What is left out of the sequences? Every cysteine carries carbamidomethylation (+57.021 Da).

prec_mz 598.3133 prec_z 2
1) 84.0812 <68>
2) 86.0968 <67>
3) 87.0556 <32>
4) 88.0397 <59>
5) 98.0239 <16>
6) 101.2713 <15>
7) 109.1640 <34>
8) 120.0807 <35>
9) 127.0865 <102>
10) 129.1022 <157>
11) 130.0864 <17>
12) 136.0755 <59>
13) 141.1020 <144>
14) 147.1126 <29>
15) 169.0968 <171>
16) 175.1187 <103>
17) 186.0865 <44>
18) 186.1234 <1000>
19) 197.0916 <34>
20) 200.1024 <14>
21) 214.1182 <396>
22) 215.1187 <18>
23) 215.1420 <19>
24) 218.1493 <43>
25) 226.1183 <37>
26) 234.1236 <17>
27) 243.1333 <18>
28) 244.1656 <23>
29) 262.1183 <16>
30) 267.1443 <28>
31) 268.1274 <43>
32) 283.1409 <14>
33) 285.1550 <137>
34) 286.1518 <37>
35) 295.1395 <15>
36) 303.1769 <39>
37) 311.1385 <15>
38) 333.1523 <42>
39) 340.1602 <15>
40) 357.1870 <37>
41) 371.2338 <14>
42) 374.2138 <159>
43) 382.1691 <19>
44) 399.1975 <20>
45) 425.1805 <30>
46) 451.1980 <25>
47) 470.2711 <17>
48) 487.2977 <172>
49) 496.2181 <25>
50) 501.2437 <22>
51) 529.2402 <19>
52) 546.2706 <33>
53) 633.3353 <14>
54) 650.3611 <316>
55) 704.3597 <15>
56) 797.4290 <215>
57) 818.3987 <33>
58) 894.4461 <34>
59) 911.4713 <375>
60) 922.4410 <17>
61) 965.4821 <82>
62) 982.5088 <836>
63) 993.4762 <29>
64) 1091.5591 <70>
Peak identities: 175.1187 [y1 +R] | 303.1769 [y2 +Q] | 374.2138 [y3 +A] | 487.2977 [y4 +I] | 650.3611 [y5 +Y] | 797.4290 [y6 +F] | 911.4713 [y7 +N] | 982.5088 [y8 +A] | 214.1182 [b2 +NV] | 285.1550 [b3 +A] | 399.1975 [b4 +N] | 546.2706 [b5 +F] | 286.1518 [y2-17] | 357.1870 [y3-17] | 470.2711 [y4-17] | 633.3353 [y5-17] | 894.4461 [y7-17] | 965.4821 [y8-17] | 197.0916 [b2-17] | 267.1443 [b3-18] | 268.1274 [b3-17] | 382.1691 [b4-17] | 529.2402 [b5-17] | 87.0556 [a1] | 186.1234 [a2] | 186.0865 [internal-AN] | 200.1024 [internal-AQ] | 234.1236 [internal-NF-28] | 262.1183 [internal-NF] | 283.1409 [internal-FY-28] | 311.1385 [internal-FY] | 333.1523 [internal-ANF] | 425.1805 [internal-NFY] | 496.2181 [internal-ANFY] | 86.0968 [immonium L/I] | 120.0807 [immonium F] | 136.0755 [immonium Y]
Ranking:
* NVANFYIAQR (prob. 0.99)
Intensity explained: 79%
Bond coverage: 8 of 9
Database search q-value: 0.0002
Source protein: Peptidase, M16 family (PBR_1208, D8DZ96)
Position in protein: 54-63
Species: Segatella baroniae
Precursor neutral mass: 1194.612 Da

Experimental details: The sample is from Segatella baroniae B14. Sample details: strain: B14; material: cells; medium: M2-B. Proteins were subjected to digestion with trypsin. Note that the data were acquired on Q Exactive HF with HCD fragmentation.